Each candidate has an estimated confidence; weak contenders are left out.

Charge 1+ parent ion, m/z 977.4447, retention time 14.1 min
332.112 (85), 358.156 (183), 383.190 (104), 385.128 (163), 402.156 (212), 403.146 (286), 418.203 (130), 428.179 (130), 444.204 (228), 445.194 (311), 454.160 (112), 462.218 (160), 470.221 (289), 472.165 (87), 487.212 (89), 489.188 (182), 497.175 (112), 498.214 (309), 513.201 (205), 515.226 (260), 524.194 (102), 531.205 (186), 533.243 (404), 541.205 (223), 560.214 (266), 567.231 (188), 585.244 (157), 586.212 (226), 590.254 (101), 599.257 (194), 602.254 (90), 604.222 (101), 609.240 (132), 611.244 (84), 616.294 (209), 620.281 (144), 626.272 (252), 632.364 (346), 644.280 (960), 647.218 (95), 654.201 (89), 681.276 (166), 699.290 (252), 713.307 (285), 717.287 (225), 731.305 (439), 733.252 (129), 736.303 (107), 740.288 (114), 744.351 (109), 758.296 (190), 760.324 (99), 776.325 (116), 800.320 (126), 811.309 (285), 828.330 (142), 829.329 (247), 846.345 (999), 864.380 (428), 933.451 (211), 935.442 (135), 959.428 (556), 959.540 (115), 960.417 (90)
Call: IEDSAQSDL (near certain, 99%)
Formula: C39H64N10O19
Theoretical neutral mass: 976.4349 Da
Error: +2.6 ppm
Backbone bonds with an ion: 7 of 8
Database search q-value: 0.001
Source protein: Gamma-interferon-inducible protein 16 (IFI16, Q16666)
Location: 569-577
Order not fixed by the main ion series: E2-D3
Peak identities:
- 846.35: b8
- 644.28: b6
- 959.43: p-H2O
- 731.31: b7
- 864.38: y8
- 533.24: y5
- 445.19: b4
- 498.21: b5-H2O
- 403.15: internal EDSA
- 713.31: b7-H2O
- 515.23: y5-H2O
- 626.27: b6-H2O
- 829.33: b8-NH3
- 444.20: y4-H2O
- 717.29: y7-H2O
- 402.16: internal DSAQ
- 616.29: a6
- 358.16: b3
- 462.22: y4
- 620.28: y6
- 828.33: b8-H2O
- 602.25: y6-H2O
- 960.42: p-NH3

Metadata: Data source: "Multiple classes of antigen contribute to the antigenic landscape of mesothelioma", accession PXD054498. This sample is of Homo sapiens origin. Recorded for this sample: material: pleural effusion cells; clinical group: epithelioid malignant pleural mesothelioma; extract: HLA class I peptides (W6/32 immunoprecipitation). Note that the peptides were measured with no protease digestion. For these measurements the instrument was Bruker Daltonics timsTOF series.